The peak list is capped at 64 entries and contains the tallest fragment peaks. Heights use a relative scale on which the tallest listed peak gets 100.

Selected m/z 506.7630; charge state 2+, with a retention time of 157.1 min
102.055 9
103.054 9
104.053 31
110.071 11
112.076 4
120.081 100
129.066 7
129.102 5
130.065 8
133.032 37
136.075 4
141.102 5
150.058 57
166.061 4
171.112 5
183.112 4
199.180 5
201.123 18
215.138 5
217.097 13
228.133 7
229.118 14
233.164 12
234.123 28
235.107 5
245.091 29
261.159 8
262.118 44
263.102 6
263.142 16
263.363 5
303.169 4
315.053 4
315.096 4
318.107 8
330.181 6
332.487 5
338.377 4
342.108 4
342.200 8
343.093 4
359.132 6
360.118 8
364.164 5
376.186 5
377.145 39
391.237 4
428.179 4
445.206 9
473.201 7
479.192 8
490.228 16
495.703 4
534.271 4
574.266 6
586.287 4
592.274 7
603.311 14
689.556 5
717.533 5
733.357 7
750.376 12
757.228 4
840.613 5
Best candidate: NFDLLFLM
Reliability: 0.99
Formula: C49H73N9O12S
Precursor mass error: +1.5 ppm
Cleavages seen: 6 of 7
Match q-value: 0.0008
Observed mass: 1011.511 Da
Termini: one end was not made by the enzyme
Assigned peaks:
102.055 9 none
103.054 9 none
104.053 31 imm M
110.071 11 none
112.076 4 none
120.081 100 imm F
129.066 7 none
129.102 5 none
130.065 8 none
133.032 37 none
136.075 4 none
141.102 5 none
150.058 57 y1
166.061 4 none
171.112 5 none
183.112 4 none
199.180 5 none
201.123 18 int DL-CO
215.138 5 none
217.097 13 none
228.133 7 none
229.118 14 int DL
233.164 12 int LF-CO
234.123 28 a2
235.107 5 int FD-CO
245.091 29 b2-NH3
261.159 8 int LF
262.118 44 b2
263.102 6 int FD
263.142 16 y2
263.363 5 none
303.169 4 none
315.053 4 none
315.096 4 none
318.107 8 none
330.181 6 none
332.487 5 none
338.377 4 none
342.108 4 none
342.200 8 int DLL
343.093 4 none
359.132 6 b3-H2O
360.118 8 b3-NH3
364.164 5 none
376.186 5 int FDL
377.145 39 b3
391.237 4 none
428.179 4 none
445.206 9 none
473.201 7 b4-NH3
479.192 8 none
490.228 16 b4
495.703 4 none
534.271 4 none
574.266 6 none
586.287 4 b5-NH3
592.274 7 none
603.311 14 b5
689.556 5 none
717.533 5 none
733.357 7 b6-NH3
750.376 12 b6
757.228 4 none
840.613 5 none

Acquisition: The sample was taken from Brugia malayi. Conditions of this sample: material: microfilariae; time: microfilariae; treatment: PNGase F deglycosylation in 18O water; extract: total tryptic peptides (no enrichment). Peptides were produced with trypsin as the protease. Spectra were acquired by HCD fragmentation; the instrument was Q Exactive.